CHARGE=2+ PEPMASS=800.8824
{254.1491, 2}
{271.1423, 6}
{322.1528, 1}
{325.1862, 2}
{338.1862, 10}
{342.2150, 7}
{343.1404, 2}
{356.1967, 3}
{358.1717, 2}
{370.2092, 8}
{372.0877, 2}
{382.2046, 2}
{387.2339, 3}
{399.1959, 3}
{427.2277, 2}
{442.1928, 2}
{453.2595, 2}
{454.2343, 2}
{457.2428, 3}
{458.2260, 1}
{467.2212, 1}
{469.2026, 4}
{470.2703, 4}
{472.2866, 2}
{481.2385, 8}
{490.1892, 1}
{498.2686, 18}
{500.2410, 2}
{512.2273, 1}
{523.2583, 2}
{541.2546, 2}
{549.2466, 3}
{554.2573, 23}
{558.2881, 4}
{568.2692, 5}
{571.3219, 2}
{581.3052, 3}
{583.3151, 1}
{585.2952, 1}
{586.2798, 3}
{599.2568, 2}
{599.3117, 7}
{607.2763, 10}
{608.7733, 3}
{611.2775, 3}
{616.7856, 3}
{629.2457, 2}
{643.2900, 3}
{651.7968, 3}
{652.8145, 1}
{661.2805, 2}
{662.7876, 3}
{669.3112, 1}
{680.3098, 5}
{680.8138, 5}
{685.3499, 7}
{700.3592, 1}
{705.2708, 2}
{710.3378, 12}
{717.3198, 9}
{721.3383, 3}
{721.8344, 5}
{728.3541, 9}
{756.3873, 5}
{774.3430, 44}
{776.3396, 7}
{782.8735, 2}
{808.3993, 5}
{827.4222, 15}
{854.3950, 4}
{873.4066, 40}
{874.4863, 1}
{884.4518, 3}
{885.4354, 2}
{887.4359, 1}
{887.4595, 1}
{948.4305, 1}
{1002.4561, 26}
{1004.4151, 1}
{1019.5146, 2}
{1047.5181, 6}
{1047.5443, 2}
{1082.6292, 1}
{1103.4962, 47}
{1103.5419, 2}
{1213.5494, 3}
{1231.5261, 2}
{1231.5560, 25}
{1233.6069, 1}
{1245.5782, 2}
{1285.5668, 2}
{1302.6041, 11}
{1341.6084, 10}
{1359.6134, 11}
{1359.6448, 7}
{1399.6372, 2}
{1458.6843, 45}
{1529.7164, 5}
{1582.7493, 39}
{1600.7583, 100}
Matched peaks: y2 338.1862, a5 342.2150, internal GAQT 358.1717, b5 370.2092, internal QTEV 458.2260, y3 467.2212, a6 470.2703, b6-NH3 481.2385, b6 498.2686, y4 554.2573, a7 571.3219, b7-H2O 581.3052, b7 599.3117, y10-H2O 2+ 607.2763, y11-NH3 2+ 643.2900, y11 2+ 651.7968, y12 2+ 680.3098, y12 2+ iso1 680.8138, a8 700.3592, b8-H2O 710.3378, y5 717.3198, y13-NH3 2+ 721.3383, y13-NH3 2+ iso1 721.8344, b8 728.3541, y6 774.3430, b9 827.4222, y7 873.4066, b10 884.4518, y8 1002.4561, a11 1019.5146, b11 1047.5181, y9 1103.4962, y10-H2O 1213.5494, y10 1231.5560, b13-H2O 1245.5782, y11-NH3 1285.5668, y11 1302.6041, y12-H2O 1341.6084, y12 1359.6134, y13 1458.6843, y14 1529.7164, precursor 1600.7583
Likeliest peptide: AAVGAQTEVGYSEYR (99%)
Theoretical neutral mass: 1599.7529 Da | Error: -1.7 ppm | Explained intensity: 75% | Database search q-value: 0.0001 | Protein: Lipoprotein (CCNA_01344, A0A0H3C7V0) | Residues the ladder does not order: Y14-R15

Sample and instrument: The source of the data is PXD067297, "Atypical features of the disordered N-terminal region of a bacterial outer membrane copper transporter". The analysed material came from Caulobacter vibrioides NA1000. The digesting enzyme was trypsin. Acquisition instrument: timsTOF Pro.